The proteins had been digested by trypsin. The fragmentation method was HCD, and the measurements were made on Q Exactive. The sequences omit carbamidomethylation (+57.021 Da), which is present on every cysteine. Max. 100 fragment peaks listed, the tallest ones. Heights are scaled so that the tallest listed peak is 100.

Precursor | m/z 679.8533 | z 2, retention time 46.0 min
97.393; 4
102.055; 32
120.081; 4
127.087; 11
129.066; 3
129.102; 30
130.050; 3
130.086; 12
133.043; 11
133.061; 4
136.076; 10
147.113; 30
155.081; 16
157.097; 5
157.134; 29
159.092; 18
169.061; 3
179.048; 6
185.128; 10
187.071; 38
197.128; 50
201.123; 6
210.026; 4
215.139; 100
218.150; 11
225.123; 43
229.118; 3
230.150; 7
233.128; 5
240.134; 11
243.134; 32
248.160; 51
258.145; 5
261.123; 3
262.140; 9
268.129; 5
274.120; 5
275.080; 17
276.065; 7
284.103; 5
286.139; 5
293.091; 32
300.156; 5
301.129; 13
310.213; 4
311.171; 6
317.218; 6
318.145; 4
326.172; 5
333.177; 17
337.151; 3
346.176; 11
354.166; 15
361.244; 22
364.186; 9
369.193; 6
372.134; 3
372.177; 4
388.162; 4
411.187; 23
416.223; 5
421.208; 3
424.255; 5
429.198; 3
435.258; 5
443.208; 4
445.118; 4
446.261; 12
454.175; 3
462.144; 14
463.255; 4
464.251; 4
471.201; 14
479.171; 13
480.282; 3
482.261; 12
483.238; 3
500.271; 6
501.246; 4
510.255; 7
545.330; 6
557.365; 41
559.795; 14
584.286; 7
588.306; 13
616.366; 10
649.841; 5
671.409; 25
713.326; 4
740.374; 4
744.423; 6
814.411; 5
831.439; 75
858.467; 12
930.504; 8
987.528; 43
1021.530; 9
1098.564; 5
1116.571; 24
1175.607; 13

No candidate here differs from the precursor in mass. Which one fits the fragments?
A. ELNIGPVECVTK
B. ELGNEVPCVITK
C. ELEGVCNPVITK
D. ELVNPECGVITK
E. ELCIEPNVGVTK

Which one? C, ELEGVCNPVITK.

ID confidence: confident
Assigned peaks: 215.139 = a2 | 831.439 = y7 | 248.160 = y2 | 197.128 = PV internal | 225.123 = b2-H2O | 987.528 = y9 | 557.365 = y5 | 187.071 = EG internal | 102.055 = a1 | 243.134 = b2 | 147.113 = y1 | 129.102 = y1-H2O | 671.409 = y6 | 1116.571 = y10 | 411.187 = b4-H2O | 361.244 = y3 | 275.080 = CN internal | 354.166 = b3-H2O | 471.201 = VCNP internal | 130.086 = y1-NH3 | 133.043 = immonium C(cam) | 930.504 = y8 | 230.150 = y2-H2O | 510.255 = b5-H2O | 311.171 = NPV internal | 416.223 = y7(2+) | 814.411 = y7-NH3 | 1098.564 = y10-H2O | 286.139 = EGV internal | 268.129 = EGV-H2O internal | 300.156 = LEG internal | 424.255 = NPVI internal | 157.097 = GV internal | 310.213 = PVI internal | 372.177 = b3 | 169.061 = EG-H2O internal | 429.198 = b4 | 372.134 = CNP internal
Probable co-eluting peptide: AIGPYNQAVIADK, charge 2, m/z 680.37; its peaks: 185.128 = b2 | 262.140 = y2 | 333.177 = y3 | 446.261 = y4 | 545.330 = y5 | 616.366 = y6 | 744.423 = y7 | 858.467 = y8 | 1021.530 = y9 | 1175.607 = y11